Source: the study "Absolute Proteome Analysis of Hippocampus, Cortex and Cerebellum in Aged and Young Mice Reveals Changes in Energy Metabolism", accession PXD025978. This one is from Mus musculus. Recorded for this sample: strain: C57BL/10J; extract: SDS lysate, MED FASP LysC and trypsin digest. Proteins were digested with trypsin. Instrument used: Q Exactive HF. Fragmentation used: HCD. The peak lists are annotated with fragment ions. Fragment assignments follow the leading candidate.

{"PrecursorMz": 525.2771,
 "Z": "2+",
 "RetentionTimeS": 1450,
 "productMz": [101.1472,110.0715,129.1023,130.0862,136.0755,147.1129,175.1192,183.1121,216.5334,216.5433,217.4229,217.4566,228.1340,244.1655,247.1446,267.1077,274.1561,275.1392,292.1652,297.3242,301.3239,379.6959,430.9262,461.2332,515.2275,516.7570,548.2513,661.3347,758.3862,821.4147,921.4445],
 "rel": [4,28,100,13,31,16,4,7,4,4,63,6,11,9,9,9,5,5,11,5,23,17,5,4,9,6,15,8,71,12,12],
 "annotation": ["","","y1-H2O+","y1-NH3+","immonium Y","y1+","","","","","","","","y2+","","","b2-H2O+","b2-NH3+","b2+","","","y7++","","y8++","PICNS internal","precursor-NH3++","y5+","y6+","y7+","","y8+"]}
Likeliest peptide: KYPICNSPK
Conf.: 0.99
Calculated monoisotopic mass: 1048.5376 Da; Precursor mass error: +2.0 ppm; Matched intensity: 63%; Bond coverage: 6 of 8; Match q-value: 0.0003; Protein's organism: Mus musculus; Stretches of unproven order: C5-S7